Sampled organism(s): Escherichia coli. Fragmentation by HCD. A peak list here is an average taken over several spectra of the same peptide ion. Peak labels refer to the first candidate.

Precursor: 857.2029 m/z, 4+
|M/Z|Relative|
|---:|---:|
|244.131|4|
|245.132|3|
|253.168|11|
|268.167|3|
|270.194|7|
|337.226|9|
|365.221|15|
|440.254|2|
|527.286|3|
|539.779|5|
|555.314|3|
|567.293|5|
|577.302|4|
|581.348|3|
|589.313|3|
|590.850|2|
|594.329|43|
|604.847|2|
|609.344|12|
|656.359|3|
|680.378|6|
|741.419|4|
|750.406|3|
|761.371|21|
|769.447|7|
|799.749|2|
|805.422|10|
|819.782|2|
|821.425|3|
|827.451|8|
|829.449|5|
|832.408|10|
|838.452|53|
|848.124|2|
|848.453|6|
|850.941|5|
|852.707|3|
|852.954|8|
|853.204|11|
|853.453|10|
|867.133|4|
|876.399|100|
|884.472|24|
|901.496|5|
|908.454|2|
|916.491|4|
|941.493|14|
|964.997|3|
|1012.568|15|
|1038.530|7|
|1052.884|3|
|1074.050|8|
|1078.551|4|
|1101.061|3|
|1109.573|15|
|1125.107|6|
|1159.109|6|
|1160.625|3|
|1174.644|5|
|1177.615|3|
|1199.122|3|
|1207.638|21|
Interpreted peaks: 567.293: y4; 680.378: y5; 827.451: y6; 941.493: y7; 1078.551: y8; 539.779: y8(2+); 1177.615: y9; 589.313: y9(2+); 850.941: y13(2+); 908.454: y14(2+); 964.997: y15(2+); 1038.530: y16(2+); 1074.050: y17(2+); 1109.573: y18(2+); 1159.109: y19(2+); 1207.638: y20(2+); 805.422: y20(3+); 848.124: y21(3+); 1052.884: y27(3+); 270.194: b2; 656.359: b6; 769.447: b7; 884.472: b8; 1012.568: b9; 555.314: b10(2+); 604.847: b11(2+); 1125.107: b20(2+); 750.406: b20(3+); 1174.644: b21(2+); 867.133: b23(3+); 1101.061: y18-NH3(2+); 1199.122: y20-NH3(2+); 253.168: b2-NH3; 852.707: p-H2O(4+); 852.954: p-NH3(4+); 244.131: DK internal; 268.167: PVA internal; 440.254: DKPV internal; 848.453: y21(3+) 13C; 853.204: p-NH3(4+) 13C; 853.453: p-NH3(4+) 13C2
ID: LRPMTGLDKPVAAFLDRHTEVHNFIYQTR
Confidence: 99%
PTMs: none
Intensity explained: 47%
Bond coverage: 18 of 28